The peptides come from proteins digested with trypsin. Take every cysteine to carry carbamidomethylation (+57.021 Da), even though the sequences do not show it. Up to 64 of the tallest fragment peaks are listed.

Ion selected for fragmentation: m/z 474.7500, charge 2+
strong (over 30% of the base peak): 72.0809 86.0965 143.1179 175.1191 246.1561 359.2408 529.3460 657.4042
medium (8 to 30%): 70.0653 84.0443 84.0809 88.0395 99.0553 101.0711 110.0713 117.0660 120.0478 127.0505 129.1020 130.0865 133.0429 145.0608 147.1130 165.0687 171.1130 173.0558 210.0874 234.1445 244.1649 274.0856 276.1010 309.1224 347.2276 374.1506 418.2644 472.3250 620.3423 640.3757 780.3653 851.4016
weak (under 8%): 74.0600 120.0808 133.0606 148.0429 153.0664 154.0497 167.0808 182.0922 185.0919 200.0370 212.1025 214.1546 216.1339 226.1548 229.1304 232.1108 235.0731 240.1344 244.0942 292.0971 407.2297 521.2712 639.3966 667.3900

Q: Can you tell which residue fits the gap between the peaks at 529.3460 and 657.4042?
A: The gap is 128.0582, which matches glutamine (Q), residue mass 128.0586.

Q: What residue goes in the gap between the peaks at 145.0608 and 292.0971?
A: The interval measures 147.0363 and matches methionine (M) with oxidation, residue mass 147.0354.

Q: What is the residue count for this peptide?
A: The peptide is 9 residues long.

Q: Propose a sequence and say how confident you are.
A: GSM[+15.9949]QGLLAR 0.99

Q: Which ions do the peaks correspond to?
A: 84.04 = imm Q-NH3, 86.10 = imm L/I, 101.07 = imm Q, 117.07 = a2, 127.05 = b2-H2O, 143.12 = internal GL-CO, 145.06 = b2, 171.11 = internal GL, 175.12 = y1, 229.13 = y2-NH3, 235.07 = internal SM[+15.9949], 246.16 = y2, 274.09 = b3-H2O, 276.10 = internal M[+15.9949]Q, 292.10 = b3, 359.24 = y3, 472.33 = y4, 529.35 = y5, 640.38 = y6-NH3, 657.40 = y6

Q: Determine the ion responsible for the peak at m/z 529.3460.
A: That peak, m/z 529.3460, is y5: the last 5 residues (GLLAR), charge 1+.